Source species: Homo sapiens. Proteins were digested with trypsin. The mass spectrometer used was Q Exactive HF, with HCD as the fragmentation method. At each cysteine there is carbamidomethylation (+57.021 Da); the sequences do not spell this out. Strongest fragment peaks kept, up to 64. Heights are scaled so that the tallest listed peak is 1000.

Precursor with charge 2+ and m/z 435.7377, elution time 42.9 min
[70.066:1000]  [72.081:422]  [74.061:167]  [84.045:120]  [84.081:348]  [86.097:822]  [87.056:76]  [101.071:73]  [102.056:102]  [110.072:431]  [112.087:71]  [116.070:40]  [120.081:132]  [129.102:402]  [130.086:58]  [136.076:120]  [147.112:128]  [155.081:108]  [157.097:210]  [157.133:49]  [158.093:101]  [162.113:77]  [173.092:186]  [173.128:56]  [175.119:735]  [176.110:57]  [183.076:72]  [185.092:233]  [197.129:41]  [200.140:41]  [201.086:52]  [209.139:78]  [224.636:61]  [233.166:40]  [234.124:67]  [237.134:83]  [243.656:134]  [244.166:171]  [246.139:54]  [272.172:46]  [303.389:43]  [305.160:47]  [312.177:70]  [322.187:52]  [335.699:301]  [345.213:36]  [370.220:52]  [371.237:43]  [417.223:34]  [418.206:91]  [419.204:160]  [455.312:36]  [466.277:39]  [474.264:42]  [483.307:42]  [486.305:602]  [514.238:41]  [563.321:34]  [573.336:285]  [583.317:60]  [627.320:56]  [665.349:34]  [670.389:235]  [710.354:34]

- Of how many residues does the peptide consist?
  A total of 8 residues.

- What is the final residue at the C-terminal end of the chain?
  R, arginine.

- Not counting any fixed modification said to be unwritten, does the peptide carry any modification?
  None to report.

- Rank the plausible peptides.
  EAPSPTLR
Match confidence: 95%

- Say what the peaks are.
  175.12 [y1]; 486.31 [y4]; 243.66 [y4++]; 573.34 [y5]; 670.39 [y6]; 335.70 [y6++]; 201.09 [b2]; 158.09 [y1-NH3]; 371.24 [y3-H2O]; 183.08 [b2-H2O]; 102.06 [a1]; 173.09 [a2]; 157.10 [int PS-CO]; 185.09 [int PS]; 70.07 [imm(P)]; 74.06 [imm(T)]; 84.05 [imm(E-H2O)]; 86.10 [imm(L/I)]; 112.09 [imm(R-NH3)]